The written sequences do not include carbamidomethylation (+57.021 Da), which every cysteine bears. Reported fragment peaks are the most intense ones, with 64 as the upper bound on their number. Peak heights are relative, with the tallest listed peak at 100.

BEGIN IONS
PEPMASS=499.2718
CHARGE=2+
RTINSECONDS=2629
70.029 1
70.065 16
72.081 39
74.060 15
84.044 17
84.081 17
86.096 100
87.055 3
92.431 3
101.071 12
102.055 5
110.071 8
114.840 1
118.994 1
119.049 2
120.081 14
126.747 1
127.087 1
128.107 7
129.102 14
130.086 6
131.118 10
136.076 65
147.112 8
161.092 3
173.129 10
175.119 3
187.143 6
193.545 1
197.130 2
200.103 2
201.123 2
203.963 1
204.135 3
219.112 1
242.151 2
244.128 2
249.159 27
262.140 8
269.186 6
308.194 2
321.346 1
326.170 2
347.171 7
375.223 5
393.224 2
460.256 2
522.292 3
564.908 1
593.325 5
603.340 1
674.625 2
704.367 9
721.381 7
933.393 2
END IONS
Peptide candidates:
#1 YLQAFLDK (near certain)
Modified residues: none
Calculated mass: 996.5280 Da
Bond coverage: 6 of 7
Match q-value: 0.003
Measured neutral mass: 996.529 Da
Assigned peaks:
ion	m/z
imm(L/I)	86.10
imm(Y)	136.08
a2	249.16
imm(Q-NH3)	84.04
imm(K-NH3)	84.08
imm(F)	120.08
y1-H2O	129.10
imm(Q)	101.07
y6-NH3	704.37
y1	147.11
y2	262.14
QAF internal	347.17
y6	721.38
y1-NH3	130.09
y3	375.22
y5	593.33
y4	522.29
LQAF internal	460.26
QA internal	200.10
LQ internal	242.15
y2-H2O	244.13
AF internal	219.11

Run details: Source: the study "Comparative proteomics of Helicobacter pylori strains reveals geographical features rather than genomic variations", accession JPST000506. Sample conditions: organism: Helicobacter pylori. Proteins were proteolysed with trypsin.